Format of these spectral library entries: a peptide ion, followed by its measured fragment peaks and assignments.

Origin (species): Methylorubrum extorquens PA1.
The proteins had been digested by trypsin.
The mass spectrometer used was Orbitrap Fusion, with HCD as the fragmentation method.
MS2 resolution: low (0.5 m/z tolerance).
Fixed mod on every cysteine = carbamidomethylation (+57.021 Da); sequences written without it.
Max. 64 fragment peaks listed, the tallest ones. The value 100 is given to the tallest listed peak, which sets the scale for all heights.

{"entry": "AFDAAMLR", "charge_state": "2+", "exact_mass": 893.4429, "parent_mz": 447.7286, "mass_to_charge": [120.22, 121.18, 145.05, 149.09, 157.26, 159.12, 167.11, 169.10, 171.21, 175.12, 191.06, 192.14, 198.14, 217.23, 219.08, 223.05, 225.05, 226.94, 235.13, 245.11, 258.06, 263.05, 271.16, 285.13, 288.14, 317.14, 326.25, 333.89, 341.07, 342.09, 343.03, 343.98, 358.27, 359.15, 359.91, 360.96, 362.05, 367.93, 369.26, 409.32, 411.25, 412.29, 415.19, 416.15, 417.33, 419.31, 429.18, 430.33, 431.31, 432.11, 435.89, 439.24, 490.35, 491.36, 502.09, 508.79, 544.35, 545.43, 561.39, 562.33, 616.43, 676.39, 677.43, 824.68], "intensity": [96, 11, 8, 24, 4, 4, 4, 4, 8, 26, 100, 7, 4, 10, 18, 7, 6, 5, 5, 7, 9, 22, 5, 5, 8, 8, 5, 21, 6, 5, 28, 9, 5, 8, 9, 56, 11, 4, 19, 7, 75, 9, 4, 5, 6, 14, 91, 10, 6, 16, 4, 21, 40, 6, 4, 6, 4, 7, 49, 7, 10, 98, 20, 8], "annotation": ["imm(F)", "", "", "", "", "", "", "", "", "y1", "a2", "", "", "", "b2", "", "", "", "", "", "", "", "y2-NH3", "", "y2", "b3-NH3", "", "", "", "", "", "", "", "", "", "", "", "", "", "", "", "", "", "", "", "y3", "", "", "", "", "", "", "y4", "y4 13C", "", "", "y5-NH3", "", "y5", "y5 13C", "", "y6", "y6 13C", ""]}
Posterior probability: 99%

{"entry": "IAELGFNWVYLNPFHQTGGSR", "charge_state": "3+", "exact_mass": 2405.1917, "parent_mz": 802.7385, "mass_to_charge": [157.12, 185.19, 186.05, 228.14, 314.17, 483.92, 493.78, 570.33, 600.68, 605.33, 657.51, 661.63, 676.69, 689.18, 691.98, 714.64, 730.28, 738.24, 738.96, 742.50, 747.58, 749.16, 750.48, 751.55, 755.43, 761.67, 768.84, 772.97, 776.21, 777.49, 779.05, 781.07, 782.60, 785.76, 787.55, 789.67, 790.86, 793.64, 794.59, 795.72, 797.04, 798.29, 799.07, 831.95, 888.64, 889.46, 891.73, 926.98, 962.34, 984.91, 986.66, 987.58, 990.93, 991.77, 1019.50, 1047.71, 1090.91, 1100.62, 1103.56, 1111.99, 1148.05, 1277.04, 1376.84, 1377.73], "intensity": [62, 60, 19, 21, 67, 31, 26, 32, 17, 49, 21, 18, 22, 37, 20, 30, 38, 22, 21, 27, 32, 19, 16, 27, 38, 24, 18, 26, 22, 27, 18, 19, 33, 26, 26, 33, 16, 89, 41, 51, 18, 57, 37, 18, 31, 17, 16, 16, 21, 16, 28, 35, 100, 23, 16, 42, 19, 17, 25, 21, 17, 19, 19, 23], "annotation": ["a2 or y1-H2O", "b2", "", "", "b3", "", "y9(2+)", "", "", "y6", "", "", "", "y12(2+)", "", "", "", "y13(2+)", "", "y7", "", "", "b13-H2O(2+)", "", "", "", "", "", "", "", "", "", "", "", "", "", "", "", "", "", "p-H2O(3+)", "", "", "", "y15(2+)", "y8", "", "", "y16(2+)", "", "", "", "y17(2+)", "", "", "", "", "y10", "", "y19(2+)", "", "", "y12", ""]}
Posterior probability: 99%

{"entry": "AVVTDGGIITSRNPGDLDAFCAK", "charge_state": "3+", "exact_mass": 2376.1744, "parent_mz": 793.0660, "mass_to_charge": [143.19, 171.15, 172.15, 173.14, 199.23, 201.16, 298.42, 316.17, 343.35, 378.17, 385.00, 414.21, 444.25, 525.02, 547.61, 596.39, 600.35, 613.30, 679.04, 695.38, 711.17, 712.71, 729.56, 736.06, 745.87, 749.51, 764.60, 767.92, 771.56, 776.65, 777.44, 781.66, 785.21, 787.80, 824.17, 833.23, 834.21, 842.62, 858.85, 880.01, 890.11, 904.62, 917.73, 918.50, 919.41, 943.59, 945.42, 946.78, 947.68, 984.08, 995.77, 996.86, 1004.38, 1005.01, 1035.53, 1045.36, 1046.02, 1054.84, 1055.51, 1060.37, 1094.76, 1095.85, 1104.44, 1105.06], "intensity": [59, 63, 22, 14, 11, 27, 10, 17, 10, 22, 19, 15, 11, 18, 12, 18, 12, 12, 15, 12, 26, 30, 12, 13, 12, 10, 12, 10, 31, 37, 19, 12, 24, 31, 11, 68, 19, 23, 11, 11, 19, 11, 13, 17, 13, 15, 11, 99, 19, 10, 10, 12, 73, 18, 11, 11, 13, 100, 53, 14, 18, 12, 81, 26], "annotation": ["a2", "b2", "", "", "", "", "", "", "", "y3", "", "", "", "", "", "y5", "b7", "", "", "b8-H2O", "y6", "", "", "", "", "", "", "", "", "y14(2+)", "", "", "", "", "y7 or y15-H2O(2+)", "y15(2+)", "", "", "", "", "", "", "", "", "", "", "", "y18(2+)", "", "", "", "", "y19(2+)", "", "", "", "", "y20(2+)", "", "", "", "", "y21(2+)", ""]}
Posterior probability: 99%

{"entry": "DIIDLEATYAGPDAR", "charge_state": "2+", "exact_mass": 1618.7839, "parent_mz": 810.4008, "mass_to_charge": [120.14, 129.19, 175.12, 201.17, 229.07, 245.24, 246.15, 297.12, 355.80, 358.11, 457.34, 458.21, 483.32, 515.32, 516.25, 542.26, 548.65, 554.07, 560.03, 577.50, 584.03, 586.34, 610.36, 614.58, 626.66, 629.43, 656.67, 667.53, 679.20, 699.60, 704.32, 708.78, 719.33, 720.74, 737.67, 742.88, 749.26, 750.48, 769.99, 775.44, 777.73, 781.78, 784.35, 792.60, 798.32, 798.97, 801.47, 803.70, 804.65, 816.82, 849.84, 850.52, 851.54, 853.69, 894.99, 897.08, 921.48, 922.52, 976.47, 981.53, 1007.68, 1017.76, 1050.57, 1169.36], "intensity": [19, 26, 19, 67, 90, 20, 93, 22, 23, 20, 42, 41, 20, 100, 27, 24, 27, 20, 18, 26, 19, 57, 19, 26, 29, 22, 18, 35, 31, 29, 18, 23, 18, 18, 22, 17, 69, 29, 30, 23, 22, 27, 19, 36, 55, 45, 42, 19, 32, 22, 24, 37, 26, 35, 19, 18, 76, 36, 26, 20, 25, 28, 72, 23], "annotation": ["", "", "y1", "a2", "b2", "", "y2", "", "", "", "b4", "", "", "y5", "y5 13C", "a5", "", "", "", "", "", "y6", "", "", "", "", "", "", "", "b6", "", "", "", "", "", "", "y7", "", "", "", "", "", "", "", "", "", "p-H2O(2+)", "", "", "", "", "y8", "y8 13C", "", "", "", "y9", "y9 13C", "", "", "", "", "y10", ""]}
Posterior probability: 99%